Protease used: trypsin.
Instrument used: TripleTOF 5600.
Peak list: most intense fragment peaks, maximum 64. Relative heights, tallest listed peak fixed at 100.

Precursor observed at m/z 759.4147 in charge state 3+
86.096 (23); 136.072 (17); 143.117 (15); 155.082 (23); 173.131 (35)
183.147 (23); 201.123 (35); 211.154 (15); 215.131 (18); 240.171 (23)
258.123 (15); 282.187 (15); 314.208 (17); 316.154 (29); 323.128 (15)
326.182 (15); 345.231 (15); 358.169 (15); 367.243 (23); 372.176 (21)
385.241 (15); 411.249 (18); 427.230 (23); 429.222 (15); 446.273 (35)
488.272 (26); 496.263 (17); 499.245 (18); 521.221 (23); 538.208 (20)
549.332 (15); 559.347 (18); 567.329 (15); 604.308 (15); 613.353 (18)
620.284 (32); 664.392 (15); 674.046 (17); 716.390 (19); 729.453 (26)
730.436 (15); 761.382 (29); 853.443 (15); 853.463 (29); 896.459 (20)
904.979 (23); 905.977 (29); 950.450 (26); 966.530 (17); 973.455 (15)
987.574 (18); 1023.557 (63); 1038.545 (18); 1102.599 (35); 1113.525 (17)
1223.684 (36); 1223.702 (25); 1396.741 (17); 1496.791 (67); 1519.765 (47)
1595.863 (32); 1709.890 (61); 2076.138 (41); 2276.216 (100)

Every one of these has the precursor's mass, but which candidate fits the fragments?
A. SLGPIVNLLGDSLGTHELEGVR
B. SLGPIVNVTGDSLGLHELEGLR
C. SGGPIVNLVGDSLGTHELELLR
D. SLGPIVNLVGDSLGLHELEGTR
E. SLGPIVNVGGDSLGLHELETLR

Choice B, SLGPIVNVTGDSLGLHELEGLR.

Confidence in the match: 0.99
Explained peaks:
345.231 y3+
716.390 y6+
853.443 y7+
427.230 y7++
966.530 y8+
1023.557 y9+
1223.684 y11+
1496.791 y14+
1595.863 y15+
1709.890 y16+
904.979 y17++
2076.138 y20+
1038.545 y20++
201.123 b2+
567.329 b6+
896.459 y17-NH3++
549.332 b6-H2O+
664.392 b7-NH3+
173.131 a2+
2276.216 parent+
316.154 DSL internal
372.176 ELE internal
86.096 immonium L/I